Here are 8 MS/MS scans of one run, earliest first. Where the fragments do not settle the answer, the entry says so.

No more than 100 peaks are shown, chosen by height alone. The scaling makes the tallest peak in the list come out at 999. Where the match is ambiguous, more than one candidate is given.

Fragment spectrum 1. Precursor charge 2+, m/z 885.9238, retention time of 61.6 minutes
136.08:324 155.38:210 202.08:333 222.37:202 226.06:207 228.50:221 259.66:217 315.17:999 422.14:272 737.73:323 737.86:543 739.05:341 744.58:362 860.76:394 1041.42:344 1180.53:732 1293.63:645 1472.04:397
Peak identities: y(10) 1180.53, y(11) 1293.63, b(2) 202.08, b(3) 315.17, Y immonium 136.08
Call: NSLYLQM(+15.99)NSLRAEDT
ID confidence: 0.80

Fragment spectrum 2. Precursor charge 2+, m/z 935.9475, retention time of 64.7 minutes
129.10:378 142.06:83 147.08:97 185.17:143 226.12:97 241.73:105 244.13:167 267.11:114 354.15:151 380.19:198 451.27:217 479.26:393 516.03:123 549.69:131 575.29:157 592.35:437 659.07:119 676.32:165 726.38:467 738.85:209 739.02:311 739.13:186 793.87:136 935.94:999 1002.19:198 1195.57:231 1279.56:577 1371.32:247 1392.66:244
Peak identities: y(1) 147.08, y(5) 575.29, y(6) 676.32, y(11) 1279.56, b(4) 479.26, b(5) 592.35, b(10) 1195.57, b(12)-H2O 1392.66, a(2) 185.17, a(4) 451.27, int. DK 244.13, int. EH 267.11, int. IEH 380.19
Call: VIEHIMEDLDTNADKQ
ID confidence: 0.85
PTMs: none
Molecular formula: C78H127N21O30S
Calculated monoisotopic mass: 1869.8778 Da
Mass error: +1.4 ppm
Matched intensity: 44%
Cleavage: one end was not made by the enzyme

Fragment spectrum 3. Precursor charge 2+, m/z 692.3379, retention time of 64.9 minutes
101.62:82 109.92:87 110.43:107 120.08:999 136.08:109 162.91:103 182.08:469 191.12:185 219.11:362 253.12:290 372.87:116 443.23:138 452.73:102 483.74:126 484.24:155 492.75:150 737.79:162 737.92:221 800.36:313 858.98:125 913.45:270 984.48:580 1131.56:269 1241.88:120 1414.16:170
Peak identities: y(1) 182.08, y(2) 253.12, b(7) 800.36, b(8) 913.45, b(9) 984.48, b(9)(2+) 492.75, b(10) 1131.56, b(9)-H2O(2+) 483.74, b(9)-NH3(2+) 484.24, int. AF-CO 191.12, int. AF 219.11, F immonium 120.08, Y immonium 136.08
Call: SNAQRQDIAFAY
ID confidence: 0.85
PTMs: none
Molecular formula: C60H90N18O20
Calculated monoisotopic mass: 1382.6579 Da
Mass error: +2.4 ppm
Matched intensity: 74%
Cleavage: one end was not made by the enzyme

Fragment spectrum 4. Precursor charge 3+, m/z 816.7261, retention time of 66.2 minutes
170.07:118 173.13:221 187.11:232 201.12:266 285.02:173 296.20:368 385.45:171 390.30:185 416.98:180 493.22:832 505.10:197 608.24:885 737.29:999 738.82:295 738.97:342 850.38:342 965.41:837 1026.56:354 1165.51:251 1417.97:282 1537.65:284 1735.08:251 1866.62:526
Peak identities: y(4) 493.22, y(5) 608.24, y(6) 737.29, y(7) 850.38, y(8) 965.41, y(13) 1537.65, b(2) 201.12, b(10) 1026.56, b(3)-H2O 296.20, a(2) 173.13
Call: LSIEGPSKVDINTEDLEDGTC(+57.02)R
ID confidence: 0.90
PTMs: carbamidomethylation on C21
Molecular formula: C100H166N28O41S
Calculated monoisotopic mass: 2447.1486 Da
Mass error: +3.2 ppm
Matched intensity: 63%
Cleavage: one end was not made by the enzyme

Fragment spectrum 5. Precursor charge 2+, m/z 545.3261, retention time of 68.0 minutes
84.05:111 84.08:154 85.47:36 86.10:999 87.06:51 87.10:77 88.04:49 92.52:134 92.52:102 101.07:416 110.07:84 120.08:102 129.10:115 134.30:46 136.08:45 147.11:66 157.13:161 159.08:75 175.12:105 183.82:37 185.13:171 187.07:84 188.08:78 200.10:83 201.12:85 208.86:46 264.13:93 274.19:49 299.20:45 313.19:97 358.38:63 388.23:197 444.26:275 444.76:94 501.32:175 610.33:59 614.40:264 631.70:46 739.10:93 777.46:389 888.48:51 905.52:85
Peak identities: y(1) 175.12, y(2) 274.19, y(3) 388.23, y(4) 501.32, y(5) 614.40, y(6) 777.46, y(7) 905.52, b(2) 185.13, b(3) 313.19, y(7)-NH3 888.48, a(2) 157.13, int. AQ 200.10, Q-NH3 immonium 84.05, L/I immonium 86.10, N immonium 87.06, Q immonium 101.07, Y immonium 136.08, L/I immonium M+1 87.10
Call: LAQYLINVR
ID confidence: 0.99
PTMs: none
Molecular formula: C50H84N14O13
Calculated monoisotopic mass: 1088.6342 Da
Mass error: +3.1 ppm
Matched intensity: 63%
Cleavage: one end was not made by the enzyme

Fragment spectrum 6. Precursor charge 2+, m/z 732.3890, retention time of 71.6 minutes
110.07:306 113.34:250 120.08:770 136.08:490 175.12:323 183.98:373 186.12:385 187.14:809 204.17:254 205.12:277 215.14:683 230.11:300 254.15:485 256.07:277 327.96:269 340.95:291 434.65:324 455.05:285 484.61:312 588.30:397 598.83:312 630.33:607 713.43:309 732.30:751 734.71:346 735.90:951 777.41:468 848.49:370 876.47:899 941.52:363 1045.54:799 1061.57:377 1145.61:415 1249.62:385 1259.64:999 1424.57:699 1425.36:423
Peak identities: y(2) 205.12, y(6) 588.30, y(10) 1061.57, y(12) 1249.62, b(2) 215.14, b(7) 777.41, b(8) 876.47, b(11) 1145.61, b(12) 1259.64, b(12)(2+) 630.33, b(3)-H2O 254.15, a(2) 187.14, F immonium 120.08
Call: LTGMAFRVPTANVS
ID confidence: 0.85
PTMs: none
Molecular formula: C64H106N18O19S
Calculated monoisotopic mass: 1462.7602 Da
Mass error: +2.2 ppm
Matched intensity: 44%
Cleavage: one end was not made by the enzyme

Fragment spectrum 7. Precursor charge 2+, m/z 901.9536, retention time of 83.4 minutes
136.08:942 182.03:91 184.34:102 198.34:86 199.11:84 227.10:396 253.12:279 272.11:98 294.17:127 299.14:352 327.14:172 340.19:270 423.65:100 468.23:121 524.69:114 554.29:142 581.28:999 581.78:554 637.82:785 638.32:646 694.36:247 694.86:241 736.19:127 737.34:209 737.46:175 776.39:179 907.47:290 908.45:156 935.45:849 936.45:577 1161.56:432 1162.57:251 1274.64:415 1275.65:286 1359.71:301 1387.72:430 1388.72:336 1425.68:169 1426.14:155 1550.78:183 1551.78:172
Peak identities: y(2) 253.12, b(2) 294.17, b(4) 554.29, b(7) 935.45, b(7)(2+) 468.23, b(9) 1161.56, b(9)(2+) 581.28, b(10) 1274.64, b(10)(2+) 637.82, b(11) 1387.72, b(11)(2+) 694.36, b(12) 1550.78, a(7) 907.47, int. PE-CO 199.11, int. PE 227.10, int. YY-CO 299.14, int. YY 327.14, int. PEL 340.19, Y immonium 136.08, b(9)(2+) M+1 581.78, b(11)(2+) M+1 694.86, b(7) M+1 936.45, b(9) M+1 1162.57, b(10) M+1 1275.65, b(11) M+1 1388.72, b(12) M+1 1551.78
Call: RHPYFYAPELLYYA
ID confidence: 0.99
PTMs: none
Molecular formula: C90H119N19O21
Calculated monoisotopic mass: 1801.8828 Da
Mass error: +5.5 ppm
Matched intensity: 79%
Cleavage: one end was not made by the enzyme

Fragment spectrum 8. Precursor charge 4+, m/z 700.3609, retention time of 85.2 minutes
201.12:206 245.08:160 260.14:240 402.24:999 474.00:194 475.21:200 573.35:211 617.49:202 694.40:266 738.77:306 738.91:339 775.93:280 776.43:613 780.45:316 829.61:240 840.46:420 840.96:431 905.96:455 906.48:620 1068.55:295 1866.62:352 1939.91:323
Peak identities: y(4) 402.24, y(10)(2+) 573.35, y(12)(2+) 694.40, y(13)(2+) 775.93, y(14)(2+) 840.46, y(15)(2+) 905.96, y(18)-H2O(2+) 1068.55, y(13)(2+) M+1 776.43, y(14)(2+) M+1 840.96
Call: GITWGEETLMEYLENPKKYIPGTK with an M+1 precursor
ID confidence: 0.90
PTMs: none
Molecular formula: C128H197N29O39S
Calculated monoisotopic mass: 2796.4044 Da
Matched intensity: 52%

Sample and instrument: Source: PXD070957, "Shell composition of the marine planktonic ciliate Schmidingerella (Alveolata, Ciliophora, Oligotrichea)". Experimental condition: organism: Schmidingerella; strain: SPMC 176; material: shells; medium: artificial seawater with f/2 medium, fed Heterocapsa triquetra and Isochrysis galbana; extract: proteinase K then trypsin digest. Proteins were subjected to digestion with trypsin. Mass spectrometer Q Exactive, fragmentation HCD.